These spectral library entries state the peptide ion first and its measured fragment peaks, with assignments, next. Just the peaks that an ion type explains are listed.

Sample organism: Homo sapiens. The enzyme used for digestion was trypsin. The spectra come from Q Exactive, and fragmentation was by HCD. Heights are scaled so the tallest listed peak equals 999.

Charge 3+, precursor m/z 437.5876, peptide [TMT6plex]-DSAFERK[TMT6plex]
120.081;426 <immonium F>,
230.170;999 <whole tag>,
266.692;126 <y2^2>,
345.197;179 <b1>,
376.275;361 <y1>,
396.232;38 <y4-NH3^2>,
404.234;81 <a2>,
432.229;282 <b2>,
475.271;181 <a3>,
483.782;243 <y6^2>,
503.266;454 <b3>,
515.350;119 <y2-NH3>,
622.340;109 <a4>,
644.393;162 <y3-NH3>,
650.334;193 <b4>,
779.381;88 <b5>,
791.463;41 <y4-NH3>
Conf.: 99%

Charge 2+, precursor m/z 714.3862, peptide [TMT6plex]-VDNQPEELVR
158.093;79 <y1-NH3>,
175.119;685 <y1>,
199.108;78 <internal-PE-CO>,
227.103;227 <internal-PE>,
230.170;808 <whole tag>,
257.161;107 <y2-NH3>,
301.244;252 <a1>,
329.239;310 <b1>,
338.135;73 <internal-PEE-H2O>,
356.145;376 <internal-PEE>,
370.244;96 <y3-NH3>,
387.272;287 <y3>,
444.266;687 <b2>,
469.230;138 <internal-PEEL>,
516.314;296 <y4>,
530.313;70 <a3>,
558.309;237 <b3>,
658.372;214 <a4>,
686.367;999 <b4>,
705.876;111 <p-NH3^2>,
725.382;79 <y6-NH3>,
742.412;311 <y6>,
870.469;94 <y7>,
884.469;82 <a6>,
912.462;247 <b6>,
967.489;79 <y8-NH3>,
984.510;745 <y8>,
1013.505;114 <a7>,
1041.507;373 <b7>,
1099.538;299 <y9>,
1154.587;148 <b8>
Conf.: 99%

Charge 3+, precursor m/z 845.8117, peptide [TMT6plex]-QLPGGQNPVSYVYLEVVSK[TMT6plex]
136.076;210 <immonium Y>,
230.170;245 <whole tag>,
235.144;52 <internal-YV-CO>,
243.134;60 <internal-LE>,
249.160;102 <internal-YL-CO>,
251.102;53 <internal-SY>,
263.139;60 <internal-YV>,
266.149;371 <internal-PVS-H2O>,
277.154;70 <internal-YL>,
284.160;108 <internal-PVS>,
358.229;176 <b1>,
376.276;506 <y1>,
406.198;67 <internal-YLE>,
443.318;70 <a2>,
454.204;106 <internal-PGGQN>,
463.307;771 <y2>,
471.313;563 <b2>,
562.375;489 <y3>,
625.388;104 <b4>,
661.444;248 <y4>,
682.407;85 <b5>,
790.487;206 <y5>,
810.467;300 <b6>,
903.572;151 <y6>,
924.509;999 <b7>,
1066.636;137 <y7>,
1120.630;79 <b9>,
1189.649;133 <b10-H2O>
Conf.: 99%